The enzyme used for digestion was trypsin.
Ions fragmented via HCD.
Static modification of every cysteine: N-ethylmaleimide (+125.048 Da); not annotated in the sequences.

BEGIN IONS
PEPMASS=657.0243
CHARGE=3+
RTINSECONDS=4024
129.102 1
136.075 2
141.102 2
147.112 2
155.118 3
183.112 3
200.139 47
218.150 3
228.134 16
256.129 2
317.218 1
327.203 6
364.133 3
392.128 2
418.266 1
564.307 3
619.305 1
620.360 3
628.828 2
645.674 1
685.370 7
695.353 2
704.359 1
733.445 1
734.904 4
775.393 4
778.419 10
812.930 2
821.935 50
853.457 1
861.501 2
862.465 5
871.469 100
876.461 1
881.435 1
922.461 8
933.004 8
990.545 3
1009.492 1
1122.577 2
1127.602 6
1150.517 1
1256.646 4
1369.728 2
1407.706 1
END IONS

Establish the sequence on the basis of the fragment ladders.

Taking the precursor at m/z 657.0243 with its charge of 3+, we get a neutral mass of 1968.051 Da.

y fragments, read from the C-terminus, starting with one water and one proton (19.018):
y1 147.112: +128.094 = K
y2 218.150: +71.038 = A
y3 317.218: +99.068 = V
y4 418.266: +101.048 = T
y6 620.360: +202.094 = perhaps A + M, or T + T (order unknown)
y7 733.445: +113.085 = L/I
y8 861.501: +128.056 = Q
y9 990.545: +129.044 = E
y10 1127.602: +137.057 = H
y11 1256.646: +129.044 = E
y12 1369.728: +113.082 = L/I
Final y -> MH+: 599.33 = a gap of unknown composition

The b series is read from the N-terminus and starts from a proton (1.007):
b2 228.134: +227.127 = perhaps A + R, or L/I + N, or Q + V (order unknown)
b3 327.203: +99.069 = V

Joining the ladders at b 327.203 and y 1369.728: 273.13 = a gap of unknown composition

Reading, N- to C-terminus: [227.127]V[273.13]LEHEQL[202.094]TVAK (unresolved stretches are given as masses). L = Leu or Ile.

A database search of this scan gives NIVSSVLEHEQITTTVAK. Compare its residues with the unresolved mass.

The gap of 227.127 is NI, calculated 227.127.
The gap of 273.13 is SSV, calculated 273.132.
The gap of 202.094 is TT, calculated 202.095.
Peptide mass: 1968.053 Da (calculated).

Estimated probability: 0.99
Interpreted peaks:
- y(16)++, 871.469
- y(15)++, 821.935
- a(2), 200.139
- b(2), 228.134
- y(14)++, 778.419
- y(12)++, 685.370
- b(3), 327.203
- y(10), 1127.602
- y(16)-H2O++, 862.465
- y(13)++, 734.904
- y(11), 1256.646
- y(10)++, 564.307
- y(9), 990.545
- y(2), 218.150
- y(6), 620.360
- y(15)-H2O++, 812.930
- y(12), 1369.728
- y(8), 861.501
- y(11)++, 628.828
- y(1), 147.112
- y(7), 733.445
- y(3), 317.218
- b(16)++, 876.461
- y(1)-H2O, 129.102
- y(4), 418.266